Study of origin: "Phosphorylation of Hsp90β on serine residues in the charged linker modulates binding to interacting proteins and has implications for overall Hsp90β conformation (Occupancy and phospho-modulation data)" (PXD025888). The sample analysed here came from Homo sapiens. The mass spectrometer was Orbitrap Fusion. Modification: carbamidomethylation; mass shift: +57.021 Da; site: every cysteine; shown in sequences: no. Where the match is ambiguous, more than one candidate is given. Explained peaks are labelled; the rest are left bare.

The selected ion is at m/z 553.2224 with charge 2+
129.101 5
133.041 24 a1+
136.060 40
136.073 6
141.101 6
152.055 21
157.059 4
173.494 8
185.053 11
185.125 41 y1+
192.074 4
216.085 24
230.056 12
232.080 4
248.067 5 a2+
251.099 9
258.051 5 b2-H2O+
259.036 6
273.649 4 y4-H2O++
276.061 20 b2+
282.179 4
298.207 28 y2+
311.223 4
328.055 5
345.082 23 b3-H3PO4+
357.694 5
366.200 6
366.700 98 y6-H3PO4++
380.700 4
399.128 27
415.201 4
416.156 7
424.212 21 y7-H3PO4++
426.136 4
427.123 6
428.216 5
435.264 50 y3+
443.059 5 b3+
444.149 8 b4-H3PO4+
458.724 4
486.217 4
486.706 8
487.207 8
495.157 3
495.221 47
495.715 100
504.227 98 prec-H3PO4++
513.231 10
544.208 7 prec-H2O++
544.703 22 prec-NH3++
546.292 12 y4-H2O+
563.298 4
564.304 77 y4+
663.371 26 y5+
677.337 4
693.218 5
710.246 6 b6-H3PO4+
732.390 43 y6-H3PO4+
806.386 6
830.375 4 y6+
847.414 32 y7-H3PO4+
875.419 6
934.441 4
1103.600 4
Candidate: CDS(ph)VEHLR(+10) (0.99)
Mods: phosphorylation on S3 and a heavy SILAC label on R8
Molecular formula: C34[13C]6H67N10[15N]4O18PS
Calculated mass: 1104.4299 Da
Error: +0.3 ppm
Backbone bonds with an ion: 6 of 7
Order taken from the database: C1-D2